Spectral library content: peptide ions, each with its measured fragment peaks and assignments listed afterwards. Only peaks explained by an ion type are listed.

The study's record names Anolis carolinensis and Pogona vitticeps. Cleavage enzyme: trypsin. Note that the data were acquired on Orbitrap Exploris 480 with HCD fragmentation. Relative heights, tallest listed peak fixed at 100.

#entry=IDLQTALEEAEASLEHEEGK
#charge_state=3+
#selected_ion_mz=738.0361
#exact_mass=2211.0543
1641.779; 11 [y(15)]
1570.733; 17 [y(14)]
1457.647; 36 [y(13)]
1439.626; 13 [y(13)-H2O]
1328.603; 47 [y(12)]
1199.566; 47 [y(11)]
1128.518; 46 [y(10)]
1110.507; 12 [y(10)-H2O]
999.485; 65 [y(9)]
928.437; 77 [y(8)]
927.436; 34 [y(17)-NH3^2]
871.913; 50 [y(16)^2]
841.416; 29 [y(7)]
821.381; 29 [y(15)^2]
785.871; 37 [y(14)^2]
729.328; 36 [y(13)^2]
728.317; 29 [y(6)]
664.806; 17 [y(12)^2]
642.352; 16 [b(6)]
624.335; 12 [b(6)-H2O]
599.281; 40 [y(5)]
462.222; 19 [y(4)]
415.221; 11 [internal TALE]
372.178; 13 [internal LEE]
357.178; 11 [internal DLQ]
342.205; 18 [b(3)]
333.178; 17 [y(3)]
286.177; 12 [internal TAL]
259.094; 15 [internal EE]
243.136; 20 [internal LE]
242.151; 40 [internal LQ]
229.119; 100 [b(2)]
225.124; 13 [internal LE-H2O]
215.140; 15 [internal LE-CO]
204.135; 25 [y(2)]
201.124; 59 [a(2)]
201.088; 16 [internal EA]
185.129; 13 [internal AL]
173.093; 26 [internal TA]
157.135; 19 [internal AL-CO]
147.113; 13 [y(1)]
129.103; 90 [y(1)-H2O]
110.072; 34 [immonium H]
Confidence: 0.90

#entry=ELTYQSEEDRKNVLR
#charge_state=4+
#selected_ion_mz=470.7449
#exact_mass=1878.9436
768.897; 7 [y(12)^2]
687.363; 57 [y(11)^2]
678.851; 58 [y(11)-NH3^2]
678.357; 13 [y(11)-H2O^2]
623.332; 100 [y(10)^2]
614.822; 12 [y(10)-NH3^2]
579.817; 32 [y(9)^2]
570.810; 10 [y(9)-H2O^2]
515.294; 41 [y(8)^2]
512.934; 7 [y(12)^3]
506.291; 8 [y(8)-H2O^2]
458.576; 5 [y(11)^3]
450.774; 24 [y(7)^2]
442.258; 3 [y(7)-NH3^2]
415.891; 6 [y(10)^3]
393.263; 20 [y(6)^2]
387.274; 6 [y(3)]
326.174; 11 [b(3)-H2O]
292.129; 4 [internal YQ]
288.205; 4 [y(2)]
265.120; 6 [internal TY]
262.511; 5 [y(6)^3]
243.134; 4 [b(2)]
237.125; 52 [internal TY-CO]
225.124; 9 [b(2)-H2O]
217.083; 4 [internal SE]
215.140; 29 [a(2)]
189.087; 3 [internal SE-CO]
175.120; 13 [y(1)]
136.076; 61 [immonium Y]
Confidence: 0.99

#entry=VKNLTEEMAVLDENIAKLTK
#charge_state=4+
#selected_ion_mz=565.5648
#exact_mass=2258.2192
1144.658; 30 [y(10)]
1031.580; 60 [y(9)]
1016.513; 18 [b(9)]
945.471; 16 [b(8)]
916.549; 27 [y(8)]
814.428; 43 [b(7)]
787.503; 33 [y(7)]
685.385; 14 [b(6)]
673.461; 20 [y(6)]
657.888; 40 [y(12)^2]
622.367; 50 [y(11)^2]
572.835; 100 [y(10)^2]
560.379; 40 [y(5)]
516.293; 41 [y(9)^2]
489.342; 17 [y(4)]
472.203; 12 [internal LDEN]
458.779; 18 [y(8)^2]
455.302; 9 [b(4)]
449.777; 9 [y(8)-H2O^2]
361.247; 18 [y(3)]
359.118; 12 [internal DEN]
328.191; 9 [internal VLD]
259.092; 9 [internal EE]
248.161; 25 [y(2)]
245.078; 9 [internal DE]
229.120; 19 [internal LD]
228.172; 11 [b(2)]
213.160; 12 [internal VL]
203.086; 16 [internal MA]
201.124; 13 [internal LD-CO]
200.140; 17 [internal AK]
185.166; 40 [internal VL-CO]
175.091; 10 [internal MA-CO]
171.114; 26 [internal AV]
147.114; 32 [y(1)]
143.119; 33 [internal AV-CO]
130.087; 15 [y(1)-NH3]
129.103; 89 [y(1)-H2O]
Confidence: 0.99

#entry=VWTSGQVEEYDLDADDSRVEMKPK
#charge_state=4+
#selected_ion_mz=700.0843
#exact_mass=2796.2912
1020.975; 36 [y(17)^2 M+1]
1020.472; 25 [y(17)^2]
1016.465; 12 [b(9)]
1011.471; 13 [y(17)-H2O^2]
955.950; 49 [y(16)^2]
891.427; 74 [y(15)^2]
887.433; 17 [b(8)]
810.398; 90 [y(14)^2 M+1]
809.894; 79 [y(14)^2]
758.393; 34 [b(7)]
752.378; 64 [y(13)^2]
740.376; 13 [b(7)-H2O]
695.836; 100 [y(12)^2]
659.311; 38 [b(6)]
641.310; 22 [b(6)-H2O]
638.326; 67 [y(11)^2]
487.780; 20 [y(8)^2]
387.205; 13 [b(3)]
374.169; 13 [internal TSGQ]
286.156; 33 [b(2)]
279.100; 18 [internal YD]
259.094; 18 [internal EE]
258.160; 19 [a(2)]
244.167; 100 [y(2)]
229.119; 16 [internal VE]
226.156; 19 [y(2)-H2O]
201.125; 15 [internal VE-CO]
147.114; 19 [y(1)]
136.076; 97 [immonium Y]
129.103; 76 [y(1)-H2O]
Confidence: 0.99